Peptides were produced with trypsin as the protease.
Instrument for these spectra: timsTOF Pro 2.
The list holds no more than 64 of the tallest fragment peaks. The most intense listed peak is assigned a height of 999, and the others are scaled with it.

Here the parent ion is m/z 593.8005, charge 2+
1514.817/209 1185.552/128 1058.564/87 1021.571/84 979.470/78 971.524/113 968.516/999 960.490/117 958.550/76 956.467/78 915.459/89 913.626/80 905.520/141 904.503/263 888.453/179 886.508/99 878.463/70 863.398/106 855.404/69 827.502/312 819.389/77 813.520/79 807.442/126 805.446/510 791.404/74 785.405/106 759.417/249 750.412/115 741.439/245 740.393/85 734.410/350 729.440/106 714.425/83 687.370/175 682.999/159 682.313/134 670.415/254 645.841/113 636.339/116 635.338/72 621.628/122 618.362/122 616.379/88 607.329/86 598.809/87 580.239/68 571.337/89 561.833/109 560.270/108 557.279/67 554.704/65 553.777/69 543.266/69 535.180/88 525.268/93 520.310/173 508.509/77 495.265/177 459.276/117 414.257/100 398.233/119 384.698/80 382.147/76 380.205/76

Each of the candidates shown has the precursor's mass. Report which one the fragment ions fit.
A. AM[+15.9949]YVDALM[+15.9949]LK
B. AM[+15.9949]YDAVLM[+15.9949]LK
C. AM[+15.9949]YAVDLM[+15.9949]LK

Answer: C
b and y ion matches: 4 for A, 4 for B and 6 for C.

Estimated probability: 0.90
Assigned peaks: 382.147 -> b3, 520.310 -> y4, 635.338 -> y5, 670.415 -> y6-CH4SO, 734.410 -> y6, 805.446 -> y7, 863.398 -> b8-CH4SO, 968.516 -> y8